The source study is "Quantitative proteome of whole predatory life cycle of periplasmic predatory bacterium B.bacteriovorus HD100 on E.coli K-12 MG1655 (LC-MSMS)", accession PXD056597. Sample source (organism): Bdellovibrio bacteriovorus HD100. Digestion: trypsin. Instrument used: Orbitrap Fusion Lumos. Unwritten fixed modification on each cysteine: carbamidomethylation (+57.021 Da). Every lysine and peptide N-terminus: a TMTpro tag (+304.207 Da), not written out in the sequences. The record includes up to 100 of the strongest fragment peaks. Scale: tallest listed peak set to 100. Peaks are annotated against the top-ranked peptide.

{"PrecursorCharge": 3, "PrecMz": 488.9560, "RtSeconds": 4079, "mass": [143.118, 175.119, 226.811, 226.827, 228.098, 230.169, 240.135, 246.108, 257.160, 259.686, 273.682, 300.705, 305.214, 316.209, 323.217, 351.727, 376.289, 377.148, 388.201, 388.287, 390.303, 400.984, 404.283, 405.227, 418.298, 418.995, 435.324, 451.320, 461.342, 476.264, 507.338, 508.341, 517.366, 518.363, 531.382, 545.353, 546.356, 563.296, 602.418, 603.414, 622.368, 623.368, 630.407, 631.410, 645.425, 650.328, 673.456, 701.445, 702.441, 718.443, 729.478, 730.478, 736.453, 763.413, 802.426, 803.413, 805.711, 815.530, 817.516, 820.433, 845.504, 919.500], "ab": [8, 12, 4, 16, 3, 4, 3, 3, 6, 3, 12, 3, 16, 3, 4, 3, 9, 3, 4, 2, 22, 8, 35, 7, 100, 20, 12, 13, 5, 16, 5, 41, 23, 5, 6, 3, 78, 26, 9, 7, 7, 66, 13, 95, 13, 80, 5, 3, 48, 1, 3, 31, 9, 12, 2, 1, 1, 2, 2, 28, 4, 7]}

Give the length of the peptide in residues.
Length: 11 residues.

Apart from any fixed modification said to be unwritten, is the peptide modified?
No reportable modification.

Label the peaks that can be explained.
175.119 [y1 +R] | 405.227 [y3 +MV] | 476.264 [y4 +A] | 563.296 [y5 +S] | 650.328 [y6 +S] | 763.413 [y7 +I] | 820.433 [y8 +G] | 919.500 [y9 +V] | 418.298 [b1 +I] | 546.356 [b2 +Q] | 645.425 [b3 +V] | 702.441 [b4 +G] | 815.530 [b5 +I] | 257.160 [y2-NH3] | 388.201 [y3-NH3] | 802.426 [y8-H2O] | 803.413 [y8-NH3] | 390.303 [a1] | 518.363 [a2] | 228.098 [internal SSA-H2O] | 246.108 [internal SSA] | 377.148 [internal SSAM] | 305.214 [whole tag]

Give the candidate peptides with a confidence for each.
IQVGISSAMVR
Confidence in the match: 99%